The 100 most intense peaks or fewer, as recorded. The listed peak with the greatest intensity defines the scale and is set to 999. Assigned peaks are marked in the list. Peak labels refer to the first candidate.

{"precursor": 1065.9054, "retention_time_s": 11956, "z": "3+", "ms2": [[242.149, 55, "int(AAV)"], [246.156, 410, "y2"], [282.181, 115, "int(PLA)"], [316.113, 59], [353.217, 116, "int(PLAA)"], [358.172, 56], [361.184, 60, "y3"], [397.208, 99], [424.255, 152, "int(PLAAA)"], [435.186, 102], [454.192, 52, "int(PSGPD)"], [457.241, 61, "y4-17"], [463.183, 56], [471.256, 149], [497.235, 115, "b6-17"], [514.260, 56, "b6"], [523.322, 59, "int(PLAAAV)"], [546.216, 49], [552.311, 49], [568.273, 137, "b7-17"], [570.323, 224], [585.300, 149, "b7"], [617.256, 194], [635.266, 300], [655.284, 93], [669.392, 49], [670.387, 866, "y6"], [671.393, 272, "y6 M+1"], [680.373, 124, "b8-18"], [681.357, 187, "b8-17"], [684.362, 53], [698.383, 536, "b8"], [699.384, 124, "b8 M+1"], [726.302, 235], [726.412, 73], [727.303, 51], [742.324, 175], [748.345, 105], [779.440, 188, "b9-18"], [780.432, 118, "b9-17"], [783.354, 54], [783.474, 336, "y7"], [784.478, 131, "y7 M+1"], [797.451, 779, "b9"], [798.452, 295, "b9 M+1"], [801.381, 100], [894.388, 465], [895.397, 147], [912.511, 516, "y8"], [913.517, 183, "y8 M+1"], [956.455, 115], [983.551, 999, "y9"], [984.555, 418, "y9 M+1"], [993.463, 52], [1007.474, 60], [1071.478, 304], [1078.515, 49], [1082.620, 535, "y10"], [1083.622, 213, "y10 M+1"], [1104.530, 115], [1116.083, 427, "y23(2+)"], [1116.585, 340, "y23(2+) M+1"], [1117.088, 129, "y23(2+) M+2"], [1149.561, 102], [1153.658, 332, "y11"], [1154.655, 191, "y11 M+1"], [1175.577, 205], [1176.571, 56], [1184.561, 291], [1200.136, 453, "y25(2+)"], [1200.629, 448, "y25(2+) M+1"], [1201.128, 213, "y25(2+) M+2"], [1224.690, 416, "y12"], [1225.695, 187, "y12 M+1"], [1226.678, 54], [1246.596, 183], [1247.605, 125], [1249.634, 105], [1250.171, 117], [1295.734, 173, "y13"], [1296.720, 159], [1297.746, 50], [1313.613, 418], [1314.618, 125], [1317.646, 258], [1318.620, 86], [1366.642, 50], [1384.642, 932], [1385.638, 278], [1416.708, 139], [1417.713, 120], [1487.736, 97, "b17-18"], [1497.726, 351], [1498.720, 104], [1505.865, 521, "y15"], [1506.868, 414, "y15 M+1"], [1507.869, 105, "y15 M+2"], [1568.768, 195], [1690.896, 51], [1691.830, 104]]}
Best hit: QVSGAAALVPAPSGPDSGQPLAAAVAELPVLDAR
Confidence in the match: confident
Mods: none | Formula: C140H231N39O46 | Calculated monoisotopic mass: 3194.6935 Da | Mass error: +0.3 ppm | Cleavages seen: 16 of 33 | Source protein: Peroxiredoxin-like 2C (PRXL2C, Q7RTV5) | Protein positions: 10-43 | Taxon: Homo sapiens | Measured neutral mass: 3194.694 Da | Order taken from the database: Q1-A6, P10-A11, P12-Q19, P20-L21, P29-L31, A33-R34

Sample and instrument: The sample was prepared from Homo sapiens. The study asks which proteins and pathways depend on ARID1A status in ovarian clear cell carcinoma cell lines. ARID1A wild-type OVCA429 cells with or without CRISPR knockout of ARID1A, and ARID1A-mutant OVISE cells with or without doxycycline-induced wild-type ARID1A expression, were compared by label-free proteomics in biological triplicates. Enzyme used for proteolysis: trypsin. Peptide fragmentation: HCD.